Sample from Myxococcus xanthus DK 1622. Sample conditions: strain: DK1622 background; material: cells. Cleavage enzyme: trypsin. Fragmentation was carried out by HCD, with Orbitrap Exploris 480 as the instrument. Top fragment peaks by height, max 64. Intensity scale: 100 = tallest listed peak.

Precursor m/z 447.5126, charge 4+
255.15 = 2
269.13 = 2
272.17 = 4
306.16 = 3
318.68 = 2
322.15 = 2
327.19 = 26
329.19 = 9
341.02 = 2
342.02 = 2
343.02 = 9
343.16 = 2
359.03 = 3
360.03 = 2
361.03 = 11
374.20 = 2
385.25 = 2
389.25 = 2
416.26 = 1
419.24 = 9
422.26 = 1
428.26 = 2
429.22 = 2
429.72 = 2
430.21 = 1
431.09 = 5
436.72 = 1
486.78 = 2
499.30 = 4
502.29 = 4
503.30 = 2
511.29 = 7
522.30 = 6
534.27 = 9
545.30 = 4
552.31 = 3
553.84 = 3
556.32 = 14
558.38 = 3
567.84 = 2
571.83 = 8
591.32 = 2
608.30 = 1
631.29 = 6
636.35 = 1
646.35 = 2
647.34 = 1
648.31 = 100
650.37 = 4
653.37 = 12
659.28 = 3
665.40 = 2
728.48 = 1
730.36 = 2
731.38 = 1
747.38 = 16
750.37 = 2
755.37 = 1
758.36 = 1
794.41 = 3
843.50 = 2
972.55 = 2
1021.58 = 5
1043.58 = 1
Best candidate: VKGLAHITGSGIPGNLPR
Reliability: probable
PTMs: none; Elemental formula: C79H135N25O22; Calculated mass: 1786.0214 Da; Mass error: -0.0 ppm; Share of listed intensity explained: 25%; Cleavages seen: 6 of 17; Precursor neutral mass: 1786.021 Da; Order not shown by the fragments: V1-G11, P17-R18
Ions assigned: y2-NH3 255.15, int. PGN 269.13, y2 272.17, y6-NH3^2 318.68, y6^2 327.19, y3 385.25, y4 499.30, b11-H2O^2 502.29, b11^2 511.29, y5 556.32, b12^2 567.84, y6-NH3 636.35, y6 653.37, b11 1021.58
Another precursor seems to contribute: VVVAEDGIAALKR, charge 3, m/z 447.60; its peaks: y5 558.38, y7 728.48, y8 843.50, y9 972.55, y10 1043.58